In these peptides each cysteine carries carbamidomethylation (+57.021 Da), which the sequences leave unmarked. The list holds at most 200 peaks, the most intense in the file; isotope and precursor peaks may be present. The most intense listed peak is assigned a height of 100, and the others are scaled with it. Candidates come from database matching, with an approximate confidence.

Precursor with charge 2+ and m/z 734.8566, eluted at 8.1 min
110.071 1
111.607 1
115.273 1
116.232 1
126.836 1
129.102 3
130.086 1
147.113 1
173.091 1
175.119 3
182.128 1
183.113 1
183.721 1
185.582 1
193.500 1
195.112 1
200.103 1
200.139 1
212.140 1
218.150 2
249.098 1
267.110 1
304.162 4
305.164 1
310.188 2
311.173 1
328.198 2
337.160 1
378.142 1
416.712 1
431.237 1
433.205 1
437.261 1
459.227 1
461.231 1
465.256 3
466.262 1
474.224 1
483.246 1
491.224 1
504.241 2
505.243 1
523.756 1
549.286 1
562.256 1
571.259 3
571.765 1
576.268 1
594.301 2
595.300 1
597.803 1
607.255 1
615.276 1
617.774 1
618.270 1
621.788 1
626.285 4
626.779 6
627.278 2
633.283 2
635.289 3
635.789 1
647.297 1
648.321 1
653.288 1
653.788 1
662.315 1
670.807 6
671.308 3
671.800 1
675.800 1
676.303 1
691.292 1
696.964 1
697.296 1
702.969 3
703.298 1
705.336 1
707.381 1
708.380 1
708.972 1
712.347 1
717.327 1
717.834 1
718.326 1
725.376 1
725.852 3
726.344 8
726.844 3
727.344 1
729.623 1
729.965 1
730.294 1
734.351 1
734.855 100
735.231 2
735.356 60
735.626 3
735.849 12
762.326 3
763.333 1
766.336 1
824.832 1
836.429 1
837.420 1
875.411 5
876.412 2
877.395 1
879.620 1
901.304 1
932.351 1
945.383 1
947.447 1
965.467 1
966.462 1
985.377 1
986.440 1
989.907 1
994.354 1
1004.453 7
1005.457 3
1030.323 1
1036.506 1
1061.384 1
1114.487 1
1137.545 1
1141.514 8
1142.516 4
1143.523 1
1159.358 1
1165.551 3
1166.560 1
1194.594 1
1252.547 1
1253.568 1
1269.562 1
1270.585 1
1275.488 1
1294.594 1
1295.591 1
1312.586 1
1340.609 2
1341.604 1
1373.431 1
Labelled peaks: 734.855 (precursor^2+), 735.356 (precursor^2+ M+1), 1141.514 (y9), 726.344 (precursor-NH3^2+), 1004.453 (y8), 626.779 (y10-NH3^2+), 670.807 (y11^2+), 875.411 (y7), 304.162 (y2), 1142.516 (y9 M+1), 626.285 (y10-H2O^2+), 725.852 (precursor-H2O^2+), 571.259 (y9^2+), 726.844 (precursor-NH3^2+ M+1), 762.326 (y6), 671.308 (y11^2+ M+1), 465.256 (b4), 175.119 (y1), 1005.457 (y8 M+1), 1165.551 (b10), 635.289 (y10^2+), 328.198 (b3), 594.301 (b5), 504.241 (y4), 633.283 (y5), 1340.609 (y11), 627.278 (y10-NH3^2+ M+1), 876.412 (y7 M+1), 310.188 (b3-H2O), 965.467 (b8), 1269.562 (y10), 1166.560 (b10 M+1), 707.381 (b6), 1341.604 (y11 M+1), 571.765 (y9^2+ M+1), 836.429 (b7), 635.789 (y10^2+ M+1), 200.139 (b2), 1294.594 (b11), 1295.591 (b11 M+1), 311.173 (b3-NH3), 727.344 (precursor-NH3^2+ M+2), 110.071 (imm H), 182.128 (b2-H2O), 437.261 (a4), 1036.506 (b9), 249.098 (HE-H2O internal), 966.462 (b8 M+1), 986.440 (y8-H2O), 763.333 (y6 M+1), 505.243 (y4 M+1), 1252.547 (y10-NH3), 595.300 (b5 M+1), 433.205 (y3), 1143.523 (y9 M+2), 615.276 (y5-H2O), 337.160 (AQH internal), 267.110 (HE internal), 466.262 (b4 M+1), 200.103 (AQ internal), 305.164 (y2 M+1), 708.380 (b6 M+1), 183.113 (b2-NH3), 562.256 (y9-H2O^2+)
Putative peptide: KAQHELEEAEER [99%]
Modifications: none
Molecular formula: C60H97N19O24
Precursor error: +2.2 ppm
Explained intensity: 83%
Cleavages seen: 11 of 11

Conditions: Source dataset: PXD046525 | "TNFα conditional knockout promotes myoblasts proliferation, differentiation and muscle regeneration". Species: Mus musculus. Nuclear/cytoplasmic protein kit extraction, sonication, acetone precipitation, trypsin digestion, DTT/IAA; nanoLC (EASY-nLC 1200, 25 cm C18, 90 min gradient) on Orbitrap Exploris 480 with FAIMS (-45/-65 V), DDA top-25 HCD. Sample details: material: primary myoblasts; genotype: floxed control (Tnf flox); time: 2 days differentiation; extract: nuclear protein fraction. Proteolysis was carried out with trypsin. Measured on Orbitrap Exploris 480 (HCD).